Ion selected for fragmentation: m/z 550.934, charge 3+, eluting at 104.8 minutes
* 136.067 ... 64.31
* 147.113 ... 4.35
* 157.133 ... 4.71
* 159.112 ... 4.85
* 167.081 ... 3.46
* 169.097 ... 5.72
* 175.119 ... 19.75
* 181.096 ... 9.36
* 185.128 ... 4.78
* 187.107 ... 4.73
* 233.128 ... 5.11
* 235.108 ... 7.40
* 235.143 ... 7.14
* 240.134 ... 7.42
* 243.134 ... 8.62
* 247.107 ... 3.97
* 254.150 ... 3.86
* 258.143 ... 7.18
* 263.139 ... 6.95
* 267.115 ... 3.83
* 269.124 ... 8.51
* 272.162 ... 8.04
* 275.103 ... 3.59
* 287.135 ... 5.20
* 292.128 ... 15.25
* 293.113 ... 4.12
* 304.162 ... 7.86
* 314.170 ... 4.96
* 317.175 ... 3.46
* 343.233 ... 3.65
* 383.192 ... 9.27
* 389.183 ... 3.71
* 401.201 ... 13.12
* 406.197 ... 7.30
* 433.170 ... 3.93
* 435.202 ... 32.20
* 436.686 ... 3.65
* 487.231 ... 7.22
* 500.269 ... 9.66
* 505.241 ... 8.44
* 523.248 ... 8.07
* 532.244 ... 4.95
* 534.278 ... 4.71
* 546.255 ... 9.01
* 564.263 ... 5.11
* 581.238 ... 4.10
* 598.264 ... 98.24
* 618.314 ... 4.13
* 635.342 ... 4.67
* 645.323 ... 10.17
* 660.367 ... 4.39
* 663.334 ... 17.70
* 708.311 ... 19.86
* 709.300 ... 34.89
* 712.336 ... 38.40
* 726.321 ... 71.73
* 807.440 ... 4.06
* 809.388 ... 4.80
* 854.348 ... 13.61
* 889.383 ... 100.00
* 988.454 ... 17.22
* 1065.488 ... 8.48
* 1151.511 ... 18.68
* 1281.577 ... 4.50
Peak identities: 175.119 [y1]; 304.162 [y2]; 435.202 [y3]; 598.264 [y4]; 726.321 [y5]; 889.383 [y6]; 988.454 [y7]; 1151.511 [y8]; 187.107 [b2]; 258.143 [b3]; 500.269 [b5]; 663.334 [b6]; 287.135 [y2-NH3]; 581.238 [y4-NH3]; 708.311 [y5-H2O]; 709.300 [y5-NH3]; 436.686 [y6-NH3^2]; 169.097 [b2-H2O]; 240.134 [b3-H2O]; 645.323 [b6-H2O]; 159.112 [a2]; 635.342 [a6]; 157.133 [internal AL-CO]; 185.128 [internal AL]; 235.143 [internal YV-CO]; 243.134 [internal LE]; 254.150 [internal SAL-H2O]; 263.139 [internal YV]; 272.162 [internal SAL]; 275.103 [internal EY-H2O]; 292.128 [internal YQ]; 293.113 [internal EY]; 314.170 [internal ALE]; 401.201 [internal SALE]; 406.197 [internal LEY]
Putative peptide: VSALEYVYQYMER [confident, 99%]
Modified residues: none; Calculated monoisotopic mass: 1649.7759 Da; Termini: one end was not made by the enzyme; Stretches of unproven order: V1-S2, L4-E5

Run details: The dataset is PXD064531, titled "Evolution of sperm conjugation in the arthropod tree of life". Sample conditions: organism: Cuerna striata; material: spermatostyles (pooled from several males); extract: SDS-PAGE gel slice, in-gel tryptic digest; fraction: gel slice 2. Enzyme used for proteolysis: trypsin. The instrument used was Orbitrap Fusion Lumos.